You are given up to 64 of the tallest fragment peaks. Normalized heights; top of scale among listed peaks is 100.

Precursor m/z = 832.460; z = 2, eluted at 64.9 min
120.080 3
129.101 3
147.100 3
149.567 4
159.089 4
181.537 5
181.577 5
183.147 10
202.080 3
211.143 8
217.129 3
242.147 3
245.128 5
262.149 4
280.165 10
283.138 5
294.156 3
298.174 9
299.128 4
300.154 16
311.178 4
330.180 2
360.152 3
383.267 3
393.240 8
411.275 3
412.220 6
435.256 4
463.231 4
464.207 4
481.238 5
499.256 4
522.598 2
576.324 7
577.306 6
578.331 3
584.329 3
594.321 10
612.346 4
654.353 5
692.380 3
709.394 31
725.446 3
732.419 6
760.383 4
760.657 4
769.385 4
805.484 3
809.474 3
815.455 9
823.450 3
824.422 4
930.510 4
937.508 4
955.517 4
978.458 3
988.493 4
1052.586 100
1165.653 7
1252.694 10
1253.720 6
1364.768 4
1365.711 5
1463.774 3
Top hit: NSPLSLPFVPGRVPPS
Match confidence: confident
Modified residues: none | Monoisotopic mass: 1662.9093 Da | Matched intensity: 58% | Bond coverage: 8 of 15 | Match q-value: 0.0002 | Species: Homo sapiens | Precursor neutral mass: 1662.905 Da | Stretches of unproven order: N1-S2, P3-L4, F8-V9, G11-V13, P14-S16
Peak labels: 120.080 = imm. F, 202.080 = b2, 211.143 = internal PL, 245.128 = internal PF, 280.165 = internal SPL-H2O, 298.174 = internal SPL, 300.154 = y3, 412.220 = b4, 481.238 = b5-H2O, 499.256 = b5, 594.321 = b6-H2O, 612.346 = b6, 692.380 = y7-NH3, 709.394 = b7, 823.450 = parent-H2O++, 937.508 = b9-H2O, 955.517 = b9, 1052.586 = b10, 1165.653 = y11, 1252.694 = y12, 1364.768 = b13

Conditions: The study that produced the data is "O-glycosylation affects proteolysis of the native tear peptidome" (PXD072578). This one is from Homo sapiens. The peptides were not produced by a protease digestion step. Instrument: Orbitrap Eclipse; fragmentation: HCD.